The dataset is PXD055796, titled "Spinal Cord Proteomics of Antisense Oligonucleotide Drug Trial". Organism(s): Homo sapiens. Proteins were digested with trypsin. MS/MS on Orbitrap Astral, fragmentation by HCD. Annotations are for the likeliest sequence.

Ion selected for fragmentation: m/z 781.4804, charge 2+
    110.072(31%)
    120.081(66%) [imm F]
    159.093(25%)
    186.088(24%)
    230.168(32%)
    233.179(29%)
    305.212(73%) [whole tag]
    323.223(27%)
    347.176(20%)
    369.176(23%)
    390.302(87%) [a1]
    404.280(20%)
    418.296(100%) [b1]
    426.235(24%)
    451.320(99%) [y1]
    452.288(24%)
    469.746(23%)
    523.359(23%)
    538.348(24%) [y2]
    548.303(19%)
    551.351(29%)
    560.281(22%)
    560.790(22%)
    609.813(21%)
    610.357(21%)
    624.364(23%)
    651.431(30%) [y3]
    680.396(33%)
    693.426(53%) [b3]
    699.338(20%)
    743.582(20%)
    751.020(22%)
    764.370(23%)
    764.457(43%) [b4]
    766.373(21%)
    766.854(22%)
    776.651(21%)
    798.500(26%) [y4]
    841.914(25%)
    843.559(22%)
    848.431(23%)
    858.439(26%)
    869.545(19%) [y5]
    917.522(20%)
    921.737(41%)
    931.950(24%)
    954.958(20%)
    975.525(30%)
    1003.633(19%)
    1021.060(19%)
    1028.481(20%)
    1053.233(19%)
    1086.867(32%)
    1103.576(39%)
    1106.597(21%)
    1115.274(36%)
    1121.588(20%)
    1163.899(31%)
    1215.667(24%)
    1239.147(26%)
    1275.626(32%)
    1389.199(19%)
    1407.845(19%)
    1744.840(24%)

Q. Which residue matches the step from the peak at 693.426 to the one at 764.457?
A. Between the peaks lies a gap of 71.031, matching alanine (A), for which the residue mass is 71.037.

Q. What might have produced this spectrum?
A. (+304.21)-IFQAFLSK(+304.21) (secure)